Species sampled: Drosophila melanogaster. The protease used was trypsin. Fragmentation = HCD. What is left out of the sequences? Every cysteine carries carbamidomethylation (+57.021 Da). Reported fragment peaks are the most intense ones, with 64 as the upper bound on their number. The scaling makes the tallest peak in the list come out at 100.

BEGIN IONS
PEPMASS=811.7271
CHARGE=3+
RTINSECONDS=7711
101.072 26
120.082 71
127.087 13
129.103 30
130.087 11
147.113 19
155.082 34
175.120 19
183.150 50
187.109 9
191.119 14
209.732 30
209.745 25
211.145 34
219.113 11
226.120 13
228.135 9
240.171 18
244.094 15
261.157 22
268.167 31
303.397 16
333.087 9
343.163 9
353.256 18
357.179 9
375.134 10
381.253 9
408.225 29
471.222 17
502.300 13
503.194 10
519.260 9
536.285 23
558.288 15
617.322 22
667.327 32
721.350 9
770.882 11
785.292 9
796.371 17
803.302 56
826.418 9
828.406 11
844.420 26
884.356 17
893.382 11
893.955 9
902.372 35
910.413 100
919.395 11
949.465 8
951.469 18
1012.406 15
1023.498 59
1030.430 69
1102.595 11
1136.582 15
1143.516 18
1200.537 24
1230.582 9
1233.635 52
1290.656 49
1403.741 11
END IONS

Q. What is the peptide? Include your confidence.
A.
1. IGDGQGCDVQIGPLINEMQFNK (high)

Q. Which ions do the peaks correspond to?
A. 147.113 = y1; 261.157 = y2; 408.225 = y3; 536.285 = y4; 667.327 = y5; 796.371 = y6; 910.413 = y7; 1023.498 = y8; 1136.582 = y9; 1233.635 = y10; 617.322 = y10²⁺; 1290.656 = y11; 1403.741 = y12; 343.163 = b4; 471.222 = b5; 803.302 = b8; 902.372 = b9; 1030.430 = b10; 1143.516 = b11; 1200.537 = b12; 129.103 = y1-H2O; 130.087 = y1-NH3; 519.260 = y4-NH3; 893.382 = y7-NH3; 785.292 = b8-H2O; 884.356 = b9-H2O; 127.087 = int. GP-CO; 155.082 = int. GP; 183.150 = int. PL-CO; 211.145 = int. PL; 228.135 = int. VQ; 244.094 = int. NE; 268.167 = int. IGP; 333.087 = int. GCD; 357.179 = int. INE; 375.134 = int. CDV; 381.253 = int. IGPL; 503.194 = int. CDVQ; 101.072 = immonium Q; 120.082 = immonium F